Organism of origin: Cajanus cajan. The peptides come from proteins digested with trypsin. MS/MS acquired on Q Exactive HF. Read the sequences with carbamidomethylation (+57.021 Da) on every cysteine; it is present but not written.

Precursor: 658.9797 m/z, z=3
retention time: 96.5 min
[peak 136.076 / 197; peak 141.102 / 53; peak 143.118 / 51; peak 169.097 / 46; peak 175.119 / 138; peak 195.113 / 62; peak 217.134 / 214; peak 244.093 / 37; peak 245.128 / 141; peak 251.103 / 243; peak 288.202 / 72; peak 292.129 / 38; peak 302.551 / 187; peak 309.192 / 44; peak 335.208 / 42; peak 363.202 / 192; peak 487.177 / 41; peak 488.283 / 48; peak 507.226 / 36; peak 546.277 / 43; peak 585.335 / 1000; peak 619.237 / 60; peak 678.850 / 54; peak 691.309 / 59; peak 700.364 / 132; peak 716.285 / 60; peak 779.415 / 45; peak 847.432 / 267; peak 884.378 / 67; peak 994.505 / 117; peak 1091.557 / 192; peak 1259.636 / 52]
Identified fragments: 175.119 is y1; 288.202 is y2; 488.283 is y4; 585.335 is y5; 700.364 is y6; 847.432 is y7; 994.505 is y8; 1091.557 is y9; 546.277 is y9²⁺; 1259.636 is y11; 678.850 is y12²⁺; 619.237 is b5; 716.285 is b6; 884.378 is b8; 251.103 is a2; 141.102 is internal-PA-CO; 169.097 is internal-PA; 195.113 is internal-PP; 217.134 is internal-PF-CO; 244.093 is internal-QD; 245.128 is internal-PF; 292.129 is internal-YQ; 363.202 is internal-PPPA; 507.226 is internal-PFFD; 136.076 is imm(Y)
ID: DYQDPPPAPFFDPAELR [99%]
Formula: C92H127N21O28 | Theoretical neutral mass: 1973.9159 Da | Error: +0.7 ppm | Protein: Aquaporin PIP2-2 (KK1_010114, A0A151TV53) | Species: Cajanus cajan